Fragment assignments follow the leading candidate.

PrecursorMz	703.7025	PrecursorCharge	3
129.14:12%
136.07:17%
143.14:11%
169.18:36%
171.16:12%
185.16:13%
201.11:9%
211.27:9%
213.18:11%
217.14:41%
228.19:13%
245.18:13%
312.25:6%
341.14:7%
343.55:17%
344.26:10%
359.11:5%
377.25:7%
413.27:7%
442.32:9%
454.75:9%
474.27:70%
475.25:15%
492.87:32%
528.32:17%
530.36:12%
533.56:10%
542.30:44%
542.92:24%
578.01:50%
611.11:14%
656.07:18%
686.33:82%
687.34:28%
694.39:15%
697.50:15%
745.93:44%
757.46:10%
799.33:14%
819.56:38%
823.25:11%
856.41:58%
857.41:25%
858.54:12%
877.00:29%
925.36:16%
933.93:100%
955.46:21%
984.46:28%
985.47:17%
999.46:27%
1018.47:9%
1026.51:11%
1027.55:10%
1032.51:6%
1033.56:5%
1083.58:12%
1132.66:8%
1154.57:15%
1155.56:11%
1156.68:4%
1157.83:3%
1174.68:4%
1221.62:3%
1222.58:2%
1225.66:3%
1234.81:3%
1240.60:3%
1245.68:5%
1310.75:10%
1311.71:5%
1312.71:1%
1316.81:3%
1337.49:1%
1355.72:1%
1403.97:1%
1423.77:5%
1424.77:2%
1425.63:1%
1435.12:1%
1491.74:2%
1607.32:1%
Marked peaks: [(377.25, "y3"), (474.27, "y4"), (686.33, "y6"), (799.33, "y7"), (856.41, "y8"), (955.46, "y9"), (1026.51, "y10"), (201.11, "b2"), (984.46, "b9"), (492.87, "b9 2+"), (1083.58, "b10"), (1154.57, "b11"), (578.01, "b11 2+"), (1310.75, "b13"), (656.07, "b13 2+"), (1423.77, "b14"), (359.11, "y3-H2O"), (312.25, "b3-NH3"), (1225.66, "a12"), (542.30, "b5 or b10 2+"), (475.25, "y4 M+1"), (687.34, "y6 M+1"), (857.41, "y8 M+1"), (985.47, "b9 M+1"), (1155.56, "b11 M+1"), (1311.71, "b13 M+1"), (1424.77, "b14 M+1")]
Leading candidate: AEQGRTPLMVAVGLPDPAMR
Reliability: firm, 99%
Modifications: none
Molecular formula: C90H153N27O27S2
Calculated mass: 2108.0871 Da
Precursor mass error: -0.7 ppm
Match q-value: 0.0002
Taxon: Mus musculus

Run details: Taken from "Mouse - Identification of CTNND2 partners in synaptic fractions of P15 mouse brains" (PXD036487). The sample was sourced from Mus musculus. The sample: strain: Swiss; material: brain synaptic membrane fraction; time: postnatal day 15. Digestion protease: trypsin. Instrument = Orbitrap Fusion; fragmentation = HCD. The fragment scans are low resolution (about ±0.5 m/z).